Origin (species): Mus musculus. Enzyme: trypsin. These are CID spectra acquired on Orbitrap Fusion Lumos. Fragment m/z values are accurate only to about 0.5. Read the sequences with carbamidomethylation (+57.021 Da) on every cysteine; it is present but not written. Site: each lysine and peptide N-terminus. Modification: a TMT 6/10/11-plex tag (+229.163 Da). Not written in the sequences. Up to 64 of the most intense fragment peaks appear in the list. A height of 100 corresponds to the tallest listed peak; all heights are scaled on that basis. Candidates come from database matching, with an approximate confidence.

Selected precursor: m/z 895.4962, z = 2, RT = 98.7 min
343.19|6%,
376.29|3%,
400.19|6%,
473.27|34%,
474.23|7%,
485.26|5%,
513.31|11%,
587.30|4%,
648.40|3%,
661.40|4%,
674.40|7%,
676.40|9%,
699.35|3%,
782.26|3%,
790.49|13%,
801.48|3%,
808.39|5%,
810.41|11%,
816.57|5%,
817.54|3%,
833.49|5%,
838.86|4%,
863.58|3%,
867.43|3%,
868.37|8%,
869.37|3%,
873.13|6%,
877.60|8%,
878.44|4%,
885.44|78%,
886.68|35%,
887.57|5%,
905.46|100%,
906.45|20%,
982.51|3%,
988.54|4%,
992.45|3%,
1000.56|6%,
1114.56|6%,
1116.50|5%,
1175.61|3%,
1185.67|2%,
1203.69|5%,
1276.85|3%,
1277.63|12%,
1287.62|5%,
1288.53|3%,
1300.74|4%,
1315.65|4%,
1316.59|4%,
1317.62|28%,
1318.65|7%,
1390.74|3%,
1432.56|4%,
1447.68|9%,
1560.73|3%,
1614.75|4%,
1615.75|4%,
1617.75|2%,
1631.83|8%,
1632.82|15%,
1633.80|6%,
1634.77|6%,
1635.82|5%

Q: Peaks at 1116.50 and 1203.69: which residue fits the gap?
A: A gap of 87.19 fits serine (S), residue mass 87.03.

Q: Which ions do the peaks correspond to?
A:
y1	376.29
y2	473.27
y3	587.30
y4	674.40
y6	885.44
y7	1000.56
y8	1114.56
y9	1277.63
y10	1390.74
y11	1447.68
b1	343.19
b2	400.19
b3	513.31
b4	676.40
b5	790.49
b6	905.46
b8	1116.50
b9	1203.69
b10	1317.62
y6-H2O	867.43
y6-NH3	868.37
y7-H2O	982.51
b9-H2O	1185.67
b10-NH3	1300.74
a3	485.26
a4	648.40
a9	1175.61
y2 iso1	474.23
y6-NH3 iso1	869.37
b6 iso1	906.45
b10 iso1	1318.65

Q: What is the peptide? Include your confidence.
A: LGLYNDPNSNPK
Certainty: 0.99

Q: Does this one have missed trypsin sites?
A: No missed sites.

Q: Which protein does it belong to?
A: Electrogenic aspartate/glutamate antiporter SLC25A12, mitochondrial (Slc25a12, Q8BH59), residues 44 to 55.

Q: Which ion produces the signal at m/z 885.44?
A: It is y6 at m/z 885.44: the last 6 residues (PNSNPK), charge 1+.